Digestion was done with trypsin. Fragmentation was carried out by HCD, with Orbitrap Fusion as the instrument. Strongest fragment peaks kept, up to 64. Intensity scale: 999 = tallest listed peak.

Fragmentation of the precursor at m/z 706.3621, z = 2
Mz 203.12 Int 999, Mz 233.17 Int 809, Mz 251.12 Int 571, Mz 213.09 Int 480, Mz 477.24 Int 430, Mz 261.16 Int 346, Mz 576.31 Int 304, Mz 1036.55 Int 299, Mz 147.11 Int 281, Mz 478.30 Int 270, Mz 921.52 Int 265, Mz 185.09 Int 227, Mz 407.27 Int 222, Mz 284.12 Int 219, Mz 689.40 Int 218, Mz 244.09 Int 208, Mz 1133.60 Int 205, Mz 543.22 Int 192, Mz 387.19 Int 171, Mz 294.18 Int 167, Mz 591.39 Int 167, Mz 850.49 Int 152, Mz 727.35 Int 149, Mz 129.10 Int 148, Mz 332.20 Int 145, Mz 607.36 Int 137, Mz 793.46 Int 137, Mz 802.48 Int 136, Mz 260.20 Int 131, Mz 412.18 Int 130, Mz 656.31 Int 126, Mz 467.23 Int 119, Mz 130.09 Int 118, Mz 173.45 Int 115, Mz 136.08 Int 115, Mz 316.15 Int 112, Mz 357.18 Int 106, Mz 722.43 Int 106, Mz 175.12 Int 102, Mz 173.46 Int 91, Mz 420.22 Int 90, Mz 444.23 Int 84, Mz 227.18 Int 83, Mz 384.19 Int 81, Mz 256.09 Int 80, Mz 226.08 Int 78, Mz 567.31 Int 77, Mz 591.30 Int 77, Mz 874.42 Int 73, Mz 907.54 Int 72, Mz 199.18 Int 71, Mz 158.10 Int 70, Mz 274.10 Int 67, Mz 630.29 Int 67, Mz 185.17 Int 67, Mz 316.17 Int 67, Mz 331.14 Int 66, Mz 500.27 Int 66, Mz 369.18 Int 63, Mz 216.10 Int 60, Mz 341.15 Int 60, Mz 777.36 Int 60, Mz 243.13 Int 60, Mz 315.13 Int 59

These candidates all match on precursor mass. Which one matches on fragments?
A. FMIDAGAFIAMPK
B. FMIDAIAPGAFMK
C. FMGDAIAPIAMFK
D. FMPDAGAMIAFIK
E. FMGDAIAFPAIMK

Answer: D

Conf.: 0.99
Marked peaks: 147.11 (y1); 260.20 (y2); 407.27 (y3); 478.30 (y4); 591.39 (y5); 722.43 (y6); 850.49 (y8); 921.52 (y9); 1036.55 (y10); 1133.60 (y11); 567.31 (y11(2+)); 129.10 (y1-18); 130.09 (y1-17); 251.12 (a2); 244.09 (int(DAG)); 284.12 (int(PDA)); 315.13 (int(DAGA)); 316.17 (int(AMI)); 331.14 (int(AGAM)); 332.20 (int(IAF)); 341.15 (int(PDAG)); 412.18 (int(PDAGA)); 543.22 (int(PDAGAM))